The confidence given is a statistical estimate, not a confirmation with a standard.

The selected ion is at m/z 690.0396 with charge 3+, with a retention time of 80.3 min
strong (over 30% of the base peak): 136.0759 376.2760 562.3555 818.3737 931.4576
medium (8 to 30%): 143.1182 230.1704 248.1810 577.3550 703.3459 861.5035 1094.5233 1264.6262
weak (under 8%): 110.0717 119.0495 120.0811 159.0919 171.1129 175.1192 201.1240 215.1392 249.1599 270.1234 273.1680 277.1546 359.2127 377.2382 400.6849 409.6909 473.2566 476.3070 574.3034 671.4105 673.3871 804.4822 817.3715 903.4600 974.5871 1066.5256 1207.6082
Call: (+229.16)-ENTEDIYLGIEWK(+229.16), probability 0.99
PTMs: a TMT 6/10/11-plex tag on the N-terminus and a TMT 6/10/11-plex tag on K13
Chemical formula: C89[13C]8H148N18[15N]2O29
Calculated mass: 2067.0930 Da
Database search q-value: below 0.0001
Neutral mass: 2067.097 Da
Order taken from the database: I10-E11
Interpreted peaks: 136.0759 imm. Y; 143.1182 int LG-28; 159.0919 imm. W; 171.1129 int LG; 230.1704 cleaved tag; 249.1599 int IY-28; 273.1680 y2-17^2+; 277.1546 int IY; 359.2127 b1; 376.2760 y1; 473.2566 b2; 562.3555 y2; 574.3034 b3; 673.3871 y3-18; 703.3459 b4; 804.4822 y4; 818.3737 b5; 861.5035 y5; 903.4600 a6; 931.4576 b6; 974.5871 y6; 1066.5256 a7; 1094.5233 b7; 1207.6082 b8; 1264.6262 b9

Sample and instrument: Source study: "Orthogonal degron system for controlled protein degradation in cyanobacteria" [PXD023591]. The sample was prepared from Synechococcus elongatus PCC 7942 = FACHB-805. The sample: strain: PCC 7942; method: TMT labelling, nanoLC-MS/MS Q Exactive HF-X, HCD DDA; mixed conditions: uninduced, 2 h induced, 4 h induced degron system (3 replicates each). Digestion of the proteins employed trypsin.